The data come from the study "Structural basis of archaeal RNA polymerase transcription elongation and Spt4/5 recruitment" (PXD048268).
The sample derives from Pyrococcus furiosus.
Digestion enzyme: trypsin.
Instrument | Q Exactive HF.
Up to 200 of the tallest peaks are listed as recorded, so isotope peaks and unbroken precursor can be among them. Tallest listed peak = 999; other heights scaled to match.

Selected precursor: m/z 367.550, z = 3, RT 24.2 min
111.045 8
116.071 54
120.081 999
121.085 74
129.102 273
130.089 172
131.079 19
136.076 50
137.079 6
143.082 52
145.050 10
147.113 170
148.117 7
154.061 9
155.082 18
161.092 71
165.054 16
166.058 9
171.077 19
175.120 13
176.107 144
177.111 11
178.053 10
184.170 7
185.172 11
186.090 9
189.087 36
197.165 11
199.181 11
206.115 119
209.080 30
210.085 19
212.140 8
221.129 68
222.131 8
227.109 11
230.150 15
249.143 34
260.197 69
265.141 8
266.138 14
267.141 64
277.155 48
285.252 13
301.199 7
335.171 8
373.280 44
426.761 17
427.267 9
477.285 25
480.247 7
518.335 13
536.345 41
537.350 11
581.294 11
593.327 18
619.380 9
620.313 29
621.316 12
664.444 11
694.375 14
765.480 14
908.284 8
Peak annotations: 147.113 y1+ +K | 260.197 y2+ +I | 373.280 y3+ +L | 536.345 y4+ +Y | 664.444 y5+ +K | 765.480 y6+ +T | 426.761 y7++ +S | 477.285 y8++ +T | 129.102 y1-H2O+ | 518.335 y4-H2O+ | 221.129 a2+ | 161.092 int(TS-CO) | 171.077 int(TS-H2O) | 189.087 int(TS) | 212.140 int(TK-H2O) | 230.150 int(TK) | 277.155 int(YL) | 480.247 int(STKY) | 120.081 imm(F) | 136.076 imm(Y) | 121.085 imm(F) M+1 | 137.079 imm(Y) M+1 | 148.117 y1+ M+1 | 222.131 a2+ M+1 | 427.267 y7++ M+1 | 537.350 y4+ M+1
Matches:
  FTSTKYLIK	99%
Molecular formula: C53H85N11O14 | Matched intensity: 67% | Backbone bonds with an ion: 8 of 8 | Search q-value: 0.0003 | Measured neutral mass: 1099.628 Da | Residues whose order the peaks leave open: none